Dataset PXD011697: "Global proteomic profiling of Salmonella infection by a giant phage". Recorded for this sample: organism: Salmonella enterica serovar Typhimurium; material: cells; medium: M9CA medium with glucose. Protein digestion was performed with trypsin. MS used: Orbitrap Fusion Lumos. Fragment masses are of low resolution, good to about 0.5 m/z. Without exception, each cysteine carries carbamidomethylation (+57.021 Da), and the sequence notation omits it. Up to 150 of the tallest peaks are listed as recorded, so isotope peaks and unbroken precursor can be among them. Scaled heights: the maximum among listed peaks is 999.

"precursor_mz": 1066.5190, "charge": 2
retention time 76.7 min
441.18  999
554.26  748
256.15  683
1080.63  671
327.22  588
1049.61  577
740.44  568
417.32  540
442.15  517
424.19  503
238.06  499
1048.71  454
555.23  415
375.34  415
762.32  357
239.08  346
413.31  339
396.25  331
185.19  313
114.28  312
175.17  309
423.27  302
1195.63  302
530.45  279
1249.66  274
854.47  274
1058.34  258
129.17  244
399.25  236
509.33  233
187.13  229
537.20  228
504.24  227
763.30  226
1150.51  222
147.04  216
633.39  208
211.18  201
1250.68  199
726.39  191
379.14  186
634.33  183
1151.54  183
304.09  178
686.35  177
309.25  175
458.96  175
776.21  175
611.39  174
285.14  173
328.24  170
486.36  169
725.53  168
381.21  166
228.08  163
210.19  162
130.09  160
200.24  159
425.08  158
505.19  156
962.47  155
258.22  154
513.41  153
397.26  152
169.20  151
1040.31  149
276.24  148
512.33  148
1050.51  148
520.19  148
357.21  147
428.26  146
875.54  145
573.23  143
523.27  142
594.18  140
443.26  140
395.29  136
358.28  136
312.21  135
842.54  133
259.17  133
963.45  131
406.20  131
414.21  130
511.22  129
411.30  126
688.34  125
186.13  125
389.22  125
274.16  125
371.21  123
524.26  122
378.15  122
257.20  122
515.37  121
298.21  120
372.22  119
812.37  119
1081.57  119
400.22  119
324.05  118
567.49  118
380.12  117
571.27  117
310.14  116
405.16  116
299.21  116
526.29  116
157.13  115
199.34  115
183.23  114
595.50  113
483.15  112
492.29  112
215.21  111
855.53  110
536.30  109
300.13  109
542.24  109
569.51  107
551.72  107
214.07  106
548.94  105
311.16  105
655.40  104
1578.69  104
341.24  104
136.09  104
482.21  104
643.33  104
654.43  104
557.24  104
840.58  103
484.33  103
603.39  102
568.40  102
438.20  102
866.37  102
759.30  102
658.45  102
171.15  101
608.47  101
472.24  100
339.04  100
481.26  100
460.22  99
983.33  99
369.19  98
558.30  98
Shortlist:
#1 [+42.0106]-VNANIGNSAVTSSIEEEVEK (85%)
#2 something else (15%)
Modified residues: acetylation on the N-terminus
Error: -2.2 ppm
Share of listed intensity explained: 37%
Bonds covered: 18 of 19
Neutral mass: 2131.023 Da
Labelled peaks: 114.28 [a1] | 129.17 [y1-H2O] | 147.04 [y1] | 228.08 [a2] | 238.06 [b2-H2O] | 256.15 [b2] | 276.24 [y2] | 309.25 [b3-H2O] | 327.22 [b3] | 375.34 [y3] | 413.31 [a4] | 423.27 [b4-H2O] | 424.19 [b4-NH3] | 425.08 [b4-NH3 isotope] | 441.18 [b4] | 504.24 [y4] | 526.29 [a5] | 536.30 [b5-H2O] | 537.20 [b5-NH3] | 554.26 [b5] | 594.18 [b6-NH3] | 611.39 [b6] | 633.39 [y5] | 725.53 [b7] | 762.32 [y6] | 763.30 [y6 isotope] | 812.37 [b8] | 866.37 [b9-NH3] | 875.54 [y7] | 962.47 [y8] | 1049.61 [y9] | 1050.51 [y9 isotope] | 1150.51 [y10] | 1151.54 [y10 isotope] | 1249.66 [y11] | 1250.68 [y11 isotope] | 1578.69 [y15]